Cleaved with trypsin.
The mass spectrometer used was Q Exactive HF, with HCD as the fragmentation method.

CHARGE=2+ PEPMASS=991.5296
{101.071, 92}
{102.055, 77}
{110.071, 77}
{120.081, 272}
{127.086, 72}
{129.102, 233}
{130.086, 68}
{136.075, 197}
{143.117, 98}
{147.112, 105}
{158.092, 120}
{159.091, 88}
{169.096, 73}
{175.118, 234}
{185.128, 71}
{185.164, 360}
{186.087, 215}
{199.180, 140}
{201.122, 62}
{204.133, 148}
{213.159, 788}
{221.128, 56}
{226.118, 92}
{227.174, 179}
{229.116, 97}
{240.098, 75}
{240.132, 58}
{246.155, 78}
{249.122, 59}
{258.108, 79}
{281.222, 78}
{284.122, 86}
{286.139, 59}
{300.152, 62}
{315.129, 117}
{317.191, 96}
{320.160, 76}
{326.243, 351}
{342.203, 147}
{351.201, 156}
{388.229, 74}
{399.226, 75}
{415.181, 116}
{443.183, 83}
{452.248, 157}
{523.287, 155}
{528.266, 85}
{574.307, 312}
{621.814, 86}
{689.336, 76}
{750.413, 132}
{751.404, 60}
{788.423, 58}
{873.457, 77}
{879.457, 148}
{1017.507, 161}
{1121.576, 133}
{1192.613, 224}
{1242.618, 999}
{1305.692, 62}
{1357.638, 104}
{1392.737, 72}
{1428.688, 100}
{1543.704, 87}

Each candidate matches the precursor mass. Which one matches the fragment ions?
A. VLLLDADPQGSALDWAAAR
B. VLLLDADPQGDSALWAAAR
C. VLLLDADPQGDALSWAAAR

VLLLDADPQGSALDWAAAR (A). The matched b and y ions number 15 for A, 13 for B and 13 for C.

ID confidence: 90%
Explained peaks: 101.071 imm Q, 158.092 y_1-17, 159.091 imm W, 175.118 y_1, 185.128 AL internal, 185.164 a_2, 186.087 QG internal, 199.180 LL-28 internal, 201.122 LD-28 internal, 213.159 b_2, 226.118 PQ internal, 227.174 LL internal, 229.116 LD internal, 246.155 y_2, 284.122 ADP internal, 300.152 LDA internal, 317.191 y_3, 326.243 b_3, 342.203 LLD internal, 388.229 y_4, 415.181 LDAD internal, 574.307 y_5, 621.814 y_12(2+), 689.336 y_6, 873.457 y_8, 1017.507 y_10, 1242.618 y_12, 1357.638 y_13, 1428.688 y_14, 1543.704 y_15